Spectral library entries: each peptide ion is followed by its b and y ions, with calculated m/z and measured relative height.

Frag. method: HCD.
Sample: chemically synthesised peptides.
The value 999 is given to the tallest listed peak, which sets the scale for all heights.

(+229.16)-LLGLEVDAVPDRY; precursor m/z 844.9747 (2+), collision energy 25
338.18[420] = y2
343.25[280] = b1
453.21[20] = y3
456.34[250] = b2
513.36[80] = b3
532.26[10] = y9++
550.26[280] = y4
626.44[90] = b4
649.33[50] = y5
720.37[999] = y6
754.44[210] = b12++
755.49[160] = b5
854.55[70] = b6
934.46[80] = y8
969.58[689] = b7
1040.62[80] = b8
1063.51[50] = y9
1139.69[210] = b9
1176.59[20] = y10
1233.61[110] = y11
1346.70[80] = y12
1351.77[90] = b11

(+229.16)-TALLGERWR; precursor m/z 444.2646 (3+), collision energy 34
175.12[330] = y1
259.15[260] = y3++
323.67[10] = y4++
331.22[70] = b1
352.19[50] = y5++
361.20[140] = y2
402.26[639] = b2
408.73[70] = y6++
465.27[50] = y7++
485.80[330] = b7++
500.79[150] = y8++
515.34[999] = b3
517.30[30] = y3
578.84[100] = b8++
628.42[90] = b4
646.34[20] = y4
685.44[50] = b5
703.36[50] = y5
814.49[60] = b6
816.45[20] = y6

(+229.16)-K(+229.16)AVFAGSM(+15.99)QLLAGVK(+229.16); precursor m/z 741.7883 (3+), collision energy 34
329.74[45] = b2++
376.28[477] = y1
379.27[136] = b3++
452.80[182] = b4++
475.34[159] = y2
488.32[159] = b5++
516.83[159] = b6++
532.37[795] = y3
560.35[386] = b7++
587.43[45] = b1
603.40[976] = y4
624.86[159] = y10++
633.87[272] = b8++
658.47[45] = b2
697.90[999] = b9++
716.49[681] = y5
754.44[454] = b10++
757.53[68] = b3
810.98[159] = b11++
829.57[182] = y6
846.50[45] = b12++
875.01[23] = b13++
904.60[68] = b4
957.63[45] = y7
975.64[45] = b5
1032.66[45] = b6
1119.69[45] = b7

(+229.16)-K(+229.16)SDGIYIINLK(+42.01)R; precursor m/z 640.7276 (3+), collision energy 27
175.12[140] = y1
294.22[40] = b1++
337.73[20] = b2++
345.22[10] = y2
395.25[999] = b3++
423.76[80] = b4++
458.31[20] = y3
480.30[240] = b5++
481.30[30] = y7++
561.83[280] = b6++
572.35[90] = y4
618.37[270] = b7++
674.92[140] = b8++
685.44[120] = y5
731.94[120] = b9++
788.48[60] = b10++
789.49[20] = b3
798.52[60] = y6
846.51[20] = b4
873.53[50] = b11++
959.59[10] = b5
961.58[70] = y7
1074.67[10] = y8
1131.69[140] = y9

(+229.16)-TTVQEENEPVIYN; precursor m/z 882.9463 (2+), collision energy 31
133.06[150] = y1
296.12[509] = y2
331.22[20] = b1
409.21[80] = y3
432.27[70] = b2
531.33[300] = b3
605.33[160] = y5
659.39[330] = b4
788.44[320] = b5
917.48[400] = b6
1031.52[240] = b7
1160.56[999] = b8
1257.62[60] = b9
1356.68[220] = b10
1469.77[70] = b11

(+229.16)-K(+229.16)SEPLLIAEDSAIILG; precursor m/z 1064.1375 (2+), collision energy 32
189.12[24] = y2
302.21[12] = y3
587.43[37] = b1
655.93[366] = b8++
674.46[12] = b2
720.45[341] = b9++
777.96[828] = b10++
803.50[122] = b3
821.48[889] = b11++
857.00[999] = b12++
913.54[390] = b13++
970.08[73] = b14++
1013.64[49] = b5
1026.62[12] = b15++
1126.72[97] = b6
1239.81[97] = b7
1310.84[37] = b8
1439.89[12] = b9
1554.91[12] = b10
1712.98[12] = b12

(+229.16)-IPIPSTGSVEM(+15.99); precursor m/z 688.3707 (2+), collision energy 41
166.05[430] = y1
295.10[70] = y2
343.25[659] = b1
394.16[50] = y3
440.31[210] = b2
553.39[999] = b3
737.48[100] = b5
838.52[30] = b6
895.55[60] = b7
982.58[120] = b8

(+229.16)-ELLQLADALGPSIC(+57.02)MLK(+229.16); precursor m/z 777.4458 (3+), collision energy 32
376.28[779] = y1
390.72[70] = y4++
447.26[50] = y5++
472.30[80] = b2
489.36[509] = y2
539.30[619] = y7++
567.81[270] = y8++
585.38[260] = b3
620.40[819] = y3
713.44[879] = b4
780.43[999] = y4
826.52[280] = b5
893.52[160] = y5
897.56[170] = b6
980.55[100] = y6
1012.59[490] = b7
1077.60[699] = y7
1083.62[689] = b8
1134.62[699] = y8
1196.71[460] = b9
1247.71[60] = y9
1253.73[400] = b10